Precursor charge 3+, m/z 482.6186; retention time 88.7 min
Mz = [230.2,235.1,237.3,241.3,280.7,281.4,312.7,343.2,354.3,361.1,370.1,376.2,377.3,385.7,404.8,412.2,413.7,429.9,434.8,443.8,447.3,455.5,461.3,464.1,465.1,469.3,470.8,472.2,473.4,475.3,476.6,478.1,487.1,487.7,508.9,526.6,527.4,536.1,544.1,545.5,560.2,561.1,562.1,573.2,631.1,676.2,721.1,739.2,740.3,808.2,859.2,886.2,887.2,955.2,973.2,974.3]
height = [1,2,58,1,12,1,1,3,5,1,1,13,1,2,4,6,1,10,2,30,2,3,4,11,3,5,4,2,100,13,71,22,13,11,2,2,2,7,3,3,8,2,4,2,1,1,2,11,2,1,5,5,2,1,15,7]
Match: [+229.1629]-ISPPDFSPK[+229.1629] (confidence 99%)
Mods: a TMT 6/10/11-plex tag on the N-terminus and a TMT 6/10/11-plex tag on K9
Formula: C62[13C]8H110N12[15N]2O18
Theoretical neutral mass: 1444.8332 Da
Matched intensity: 77%
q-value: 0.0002
Source protein: Microtubule-associated protein 1B (Map1b, P14873)
Organism: Mus musculus
Measured neutral mass: 1444.834 Da
Termini: one end was not made by the enzyme
Ion assignments: y2^2 = 237.3 | y3^2 = 280.7 | b1 = 343.2 | y4^2 = 354.3 | y1 = 376.2 | y1+i = 377.3 | b2 = 429.9 | b6^2 = 443.8 | y2 = 473.4 | p-H2O^3 = 476.6 | b7-H2O^2 = 478.1 | b7^2 = 487.1 | y3 = 560.2 | y3+i = 561.1 | b5-H2O = 721.1 | b5 = 739.2 | b5+i = 740.3 | b6 = 886.2 | b6+i = 887.2 | b7 = 973.2 | b7+i = 974.3

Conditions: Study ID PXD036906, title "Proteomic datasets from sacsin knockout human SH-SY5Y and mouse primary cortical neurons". The sample analysed here came from Mus musculus. Peptides were produced with trypsin as the protease. Ion dissociation was performed by CID. Fragment m/z values are accurate only to about 0.5.